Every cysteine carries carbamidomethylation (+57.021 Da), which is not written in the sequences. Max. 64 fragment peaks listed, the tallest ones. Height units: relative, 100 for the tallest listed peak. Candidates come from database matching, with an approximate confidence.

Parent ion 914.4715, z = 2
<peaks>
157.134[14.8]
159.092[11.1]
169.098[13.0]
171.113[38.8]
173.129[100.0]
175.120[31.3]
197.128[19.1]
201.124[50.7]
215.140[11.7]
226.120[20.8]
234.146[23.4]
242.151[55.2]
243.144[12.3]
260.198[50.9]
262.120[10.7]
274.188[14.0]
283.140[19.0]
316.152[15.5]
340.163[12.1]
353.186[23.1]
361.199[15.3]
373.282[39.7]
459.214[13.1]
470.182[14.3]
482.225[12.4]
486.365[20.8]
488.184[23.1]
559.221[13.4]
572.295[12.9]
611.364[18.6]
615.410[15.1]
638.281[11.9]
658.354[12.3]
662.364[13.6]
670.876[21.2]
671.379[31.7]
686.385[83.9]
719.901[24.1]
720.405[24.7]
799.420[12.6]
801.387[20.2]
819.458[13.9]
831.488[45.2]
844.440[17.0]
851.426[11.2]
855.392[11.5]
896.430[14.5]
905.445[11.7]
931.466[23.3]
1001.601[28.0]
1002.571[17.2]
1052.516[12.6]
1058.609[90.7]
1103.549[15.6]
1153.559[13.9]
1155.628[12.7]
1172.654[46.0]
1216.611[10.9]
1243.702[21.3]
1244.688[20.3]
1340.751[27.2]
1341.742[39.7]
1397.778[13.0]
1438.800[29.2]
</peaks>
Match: SLDDGPANGGLSEEIIIK
Assignment confidence: high
PTMs: none
Calculated mass: 1826.9262 Da
Precursor mass error: +1.2 ppm
Intensity explained: 50%
Protein: Uncharacterized protein (A0A8R2M206)
What each peak is: 169.098 [internal PA], 171.113 [internal GL], 173.129 [a2], 201.124 [b2], 226.120 [internal GPA], 260.198 [y2], 283.140 [internal PAN], 316.152 [b3], 340.163 [internal GPAN], 373.282 [y3], 470.182 [b5-H2O], 486.365 [y4], 615.410 [y5], 638.281 [b7-H2O], 662.364 [y13-NH3²⁺], 670.876 [y13²⁺], 671.379 [y13²⁺ 13C], 831.488 [y7], 1001.601 [y9], 1058.609 [y10], 1155.628 [y11-NH3], 1172.654 [y11], 1243.702 [y12], 1340.751 [y13], 1397.778 [y14]

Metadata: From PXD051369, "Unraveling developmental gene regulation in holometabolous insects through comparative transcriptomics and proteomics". Sample: Bombyx mori. Protease for the digest: trypsin. Measured on Orbitrap Exploris 480 (HCD).